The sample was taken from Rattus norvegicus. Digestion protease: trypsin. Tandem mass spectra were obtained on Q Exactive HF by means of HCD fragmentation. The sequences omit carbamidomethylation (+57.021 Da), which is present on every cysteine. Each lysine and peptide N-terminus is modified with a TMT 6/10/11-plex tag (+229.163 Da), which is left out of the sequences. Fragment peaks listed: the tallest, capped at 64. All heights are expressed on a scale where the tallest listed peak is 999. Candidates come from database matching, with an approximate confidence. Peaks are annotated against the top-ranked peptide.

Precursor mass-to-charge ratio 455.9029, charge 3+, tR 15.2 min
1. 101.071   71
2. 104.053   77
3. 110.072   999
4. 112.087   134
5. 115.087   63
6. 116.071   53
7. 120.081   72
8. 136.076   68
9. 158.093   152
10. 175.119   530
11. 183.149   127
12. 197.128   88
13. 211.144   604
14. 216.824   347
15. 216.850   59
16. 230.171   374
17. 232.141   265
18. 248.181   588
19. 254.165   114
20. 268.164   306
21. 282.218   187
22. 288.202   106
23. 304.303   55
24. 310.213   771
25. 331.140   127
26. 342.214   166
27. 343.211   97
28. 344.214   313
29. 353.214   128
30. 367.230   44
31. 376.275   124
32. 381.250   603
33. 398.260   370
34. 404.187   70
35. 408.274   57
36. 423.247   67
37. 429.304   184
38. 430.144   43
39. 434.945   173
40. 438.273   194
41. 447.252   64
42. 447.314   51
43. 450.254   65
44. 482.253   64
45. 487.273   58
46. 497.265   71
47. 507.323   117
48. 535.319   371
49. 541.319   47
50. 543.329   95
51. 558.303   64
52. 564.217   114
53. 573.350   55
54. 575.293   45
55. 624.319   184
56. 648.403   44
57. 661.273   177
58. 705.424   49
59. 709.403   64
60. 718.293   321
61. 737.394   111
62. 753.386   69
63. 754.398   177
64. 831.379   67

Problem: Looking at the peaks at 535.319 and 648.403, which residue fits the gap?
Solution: The peaks are 113.084 apart, matching leucine or isoleucine (L/I) with residue mass 113.084.

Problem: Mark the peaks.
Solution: 175.12 [y1 +R], 232.14 [y2 +G], 404.19 [y4 +GD], 564.22 [y5 +C], 661.27 [y6 +P], 331.14 [y6(2+)], 718.29 [y7 +G], 831.38 [y8 +L], 398.26 [b2 +PA], 535.32 [b3 +H], 268.16 [b3(2+)], 648.40 [b4 +L], 705.42 [b5 +G], 353.21 [b5(2+)], 158.09 [y1-NH3], 344.21 [b5-H2O(2+)], 507.32 [a3], 110.07 [imm H], 112.09 [imm R-NH3], 230.17 [cleaved tag]

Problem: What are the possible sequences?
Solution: PAHLGPCGDGR
Match confidence: 0.99

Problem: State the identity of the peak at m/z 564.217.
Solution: Assignment for m/z 564.217: y5, i.e. the last 5 residues (CGDGR), charge 1+.

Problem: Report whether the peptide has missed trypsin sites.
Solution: No missed cleavages.

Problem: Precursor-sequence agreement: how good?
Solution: The calculated value is m/z 455.9013, and the resulting error is +3.4 ppm.